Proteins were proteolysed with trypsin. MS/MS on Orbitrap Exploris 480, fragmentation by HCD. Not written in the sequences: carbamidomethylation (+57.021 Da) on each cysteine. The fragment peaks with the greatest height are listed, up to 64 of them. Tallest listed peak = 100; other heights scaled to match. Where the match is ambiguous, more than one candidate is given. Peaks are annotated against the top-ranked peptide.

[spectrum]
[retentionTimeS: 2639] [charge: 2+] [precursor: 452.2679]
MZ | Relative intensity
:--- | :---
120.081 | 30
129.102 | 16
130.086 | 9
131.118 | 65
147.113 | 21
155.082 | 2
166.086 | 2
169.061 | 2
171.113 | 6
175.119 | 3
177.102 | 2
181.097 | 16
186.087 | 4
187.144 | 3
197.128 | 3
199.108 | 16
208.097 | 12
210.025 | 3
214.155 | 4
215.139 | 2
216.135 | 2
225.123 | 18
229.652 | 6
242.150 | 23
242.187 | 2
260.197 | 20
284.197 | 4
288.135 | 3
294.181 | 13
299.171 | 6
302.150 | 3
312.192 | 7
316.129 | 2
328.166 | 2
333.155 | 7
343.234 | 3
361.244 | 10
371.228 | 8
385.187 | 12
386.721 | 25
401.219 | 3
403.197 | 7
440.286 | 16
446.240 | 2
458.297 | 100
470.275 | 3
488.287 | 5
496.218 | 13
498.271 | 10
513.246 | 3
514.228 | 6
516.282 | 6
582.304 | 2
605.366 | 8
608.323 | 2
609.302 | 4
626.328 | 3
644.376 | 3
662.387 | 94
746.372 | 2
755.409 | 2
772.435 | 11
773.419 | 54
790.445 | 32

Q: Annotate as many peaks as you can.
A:
458.297	y4
662.387	y6
773.419	y7-NH3
790.445	y7
120.081	Imm-F
386.721	y7-H2O^2
242.150	b2
147.113	y1
260.197	y2
225.123	b2-NH3
181.097	int PT-H2O
199.108	int PT
129.102	y1-H2O
440.286	y4-H2O
294.181	y5-H2O^2
772.435	y7-H2O
361.244	y3
130.086	y1-NH3
605.366	y5
312.192	int PTI
403.197	int GFPT
333.155	int QGF
229.652	y4^2
299.171	b3
171.113	int PT-CO
214.155	a2
186.087	int QG
626.328	b6-H2O
197.128	int TI-H2O
302.150	int GFP
644.376	y6-H2O
187.144	int TI-CO
343.234	y3-H2O
242.187	y2-H2O
215.139	int TI
446.240	b4

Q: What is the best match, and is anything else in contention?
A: IQGFPTIK (confidence 99%)